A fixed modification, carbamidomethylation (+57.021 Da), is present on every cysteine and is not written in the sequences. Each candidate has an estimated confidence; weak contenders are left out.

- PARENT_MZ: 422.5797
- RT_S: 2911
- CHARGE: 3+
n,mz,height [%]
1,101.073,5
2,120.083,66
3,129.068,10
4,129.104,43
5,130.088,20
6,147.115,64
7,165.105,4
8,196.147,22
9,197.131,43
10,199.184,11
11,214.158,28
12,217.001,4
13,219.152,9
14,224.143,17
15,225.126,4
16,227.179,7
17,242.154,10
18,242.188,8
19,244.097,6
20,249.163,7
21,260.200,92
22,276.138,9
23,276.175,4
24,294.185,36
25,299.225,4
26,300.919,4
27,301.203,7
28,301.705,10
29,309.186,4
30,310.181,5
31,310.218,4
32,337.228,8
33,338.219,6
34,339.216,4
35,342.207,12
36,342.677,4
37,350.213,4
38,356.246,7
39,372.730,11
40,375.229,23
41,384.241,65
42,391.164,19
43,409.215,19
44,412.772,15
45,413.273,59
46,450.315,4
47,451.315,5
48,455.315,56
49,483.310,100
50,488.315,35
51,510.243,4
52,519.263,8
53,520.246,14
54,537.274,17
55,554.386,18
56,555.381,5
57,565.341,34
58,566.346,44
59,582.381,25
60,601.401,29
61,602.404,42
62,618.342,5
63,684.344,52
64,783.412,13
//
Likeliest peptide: RGIGVVFQDFK - near certain, 99%
Modified residues: none
Formula: C59H92N16O15
Precursor mass error: +19.3 ppm
Backbone bonds with an ion: 7 of 10
From protein: Cell division ATP-binding protein FtsE (ftsE, A0A1D2LB10)
Location: 79-89
Species: Brochothrix thermosphacta
Order not shown by the fragments: R1-G4
Identified fragments: 101.073 = Imm-Q | 120.083 = Imm-F | 129.104 = y1-H2O | 130.088 = y1-NH3 | 147.115 = y1 | 244.097 = int QD | 276.138 = int FQ | 276.175 = y2-H2O | 294.185 = y2 | 299.225 = a3 | 342.677 = y5(2+) | 356.246 = a4 | 384.241 = b4 | 391.164 = int FQD | 409.215 = y3 | 455.315 = a5 | 483.310 = b5 | 519.263 = y4-H2O | 520.246 = y4-NH3 | 537.274 = y4 | 554.386 = a6 | 582.381 = b6 | 684.344 = y5 | 783.412 = y6

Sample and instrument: Experimental condition: material: bacterial cells; medium: meat simulation medium; time: exponential growth phase. Cleaved with trypsin. Instrument: Q Exactive HF-X (fragmentation by HCD).